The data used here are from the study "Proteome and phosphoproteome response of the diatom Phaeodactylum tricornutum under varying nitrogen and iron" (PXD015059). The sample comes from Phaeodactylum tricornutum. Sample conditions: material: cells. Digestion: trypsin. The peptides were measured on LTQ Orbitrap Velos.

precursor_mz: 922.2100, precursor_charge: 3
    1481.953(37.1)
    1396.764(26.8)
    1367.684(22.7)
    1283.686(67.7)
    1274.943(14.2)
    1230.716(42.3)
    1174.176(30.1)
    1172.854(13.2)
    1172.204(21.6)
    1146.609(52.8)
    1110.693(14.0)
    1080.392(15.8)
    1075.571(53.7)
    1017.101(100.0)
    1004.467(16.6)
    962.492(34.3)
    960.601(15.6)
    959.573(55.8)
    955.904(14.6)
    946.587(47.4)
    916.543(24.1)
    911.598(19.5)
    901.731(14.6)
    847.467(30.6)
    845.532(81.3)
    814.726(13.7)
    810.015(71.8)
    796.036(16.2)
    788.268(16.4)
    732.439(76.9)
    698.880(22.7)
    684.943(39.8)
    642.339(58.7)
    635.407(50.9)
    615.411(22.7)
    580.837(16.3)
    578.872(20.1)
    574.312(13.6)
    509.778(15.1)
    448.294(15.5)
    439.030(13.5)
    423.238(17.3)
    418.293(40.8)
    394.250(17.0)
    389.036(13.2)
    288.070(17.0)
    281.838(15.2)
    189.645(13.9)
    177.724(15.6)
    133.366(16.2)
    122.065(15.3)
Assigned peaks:
y3	423.24
y6	732.44
y7	847.47
y8	962.49
y9	1075.57
y10	1146.61
y11	1283.69
y11++	642.34
y12	1396.76
y12++	698.88
y21++	1174.18
b1	418.29
b6	946.59
b11	1481.95
b12++	810.02
b13++	845.53
b15++	959.57
b16++	1017.10
precursor-NH3+++	916.54
Best hit: [iTRAQ8plex]-IQSLSIPLLVIHALDDPLVTFR (90%)
PTMs: an iTRAQ 8-plex tag on the N-terminus; Calculated mass: 2763.6205 Da; Precursor error: -4.5 ppm; Matched intensity: 61%; Bond coverage: 10 of 21; Protein: Alpha/beta hydrolase (PTTT1_LOCUS21350, A0A8J9SL98); Protein positions: 114-135; Taxon: Phaeodactylum tricornutum; Precursor neutral mass: 2763.608 Da; Order not shown by the fragments: Q2-I6, P7-V10, P17-V19, T20-R22